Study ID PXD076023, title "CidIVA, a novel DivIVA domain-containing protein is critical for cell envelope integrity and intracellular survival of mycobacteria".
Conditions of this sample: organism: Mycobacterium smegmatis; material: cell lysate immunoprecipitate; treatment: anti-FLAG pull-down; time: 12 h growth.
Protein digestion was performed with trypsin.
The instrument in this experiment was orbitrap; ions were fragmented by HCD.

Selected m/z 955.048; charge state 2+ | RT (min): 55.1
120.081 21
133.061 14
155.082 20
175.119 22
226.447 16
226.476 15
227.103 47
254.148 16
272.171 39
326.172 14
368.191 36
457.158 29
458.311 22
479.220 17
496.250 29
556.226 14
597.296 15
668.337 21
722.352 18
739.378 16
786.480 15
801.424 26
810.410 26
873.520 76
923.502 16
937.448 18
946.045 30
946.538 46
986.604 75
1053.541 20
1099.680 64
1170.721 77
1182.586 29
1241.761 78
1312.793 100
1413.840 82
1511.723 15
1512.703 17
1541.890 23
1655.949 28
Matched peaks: y1 at 175.119, y4 at 458.311, y7 at 786.480, y8 at 873.520, y9 at 986.604, y10 at 1099.680, y11 at 1170.721, y12 at 1241.761, y13 at 1312.793, y14 at 1413.840, y15 at 1541.890, y16 at 1655.949, b2 at 155.082, b3 at 254.148, b4 at 368.191, b5 at 496.250, b6 at 597.296, b7 at 668.337, b8 at 739.378, b9 at 810.410, b10 at 923.502, b5-NH3 at 479.220, b8-NH3 at 722.352, parent-H2O^2+ at 946.045, parent-NH3^2+ at 946.538
First choice: PGVNQTAAALLSQTVGLLR (99%)
Modifications: none
Molecular formula: C83H145N25O26
Monoisotopic mass: 1908.0793 Da
Explained intensity: 74%
Neutral mass: 1908.081 Da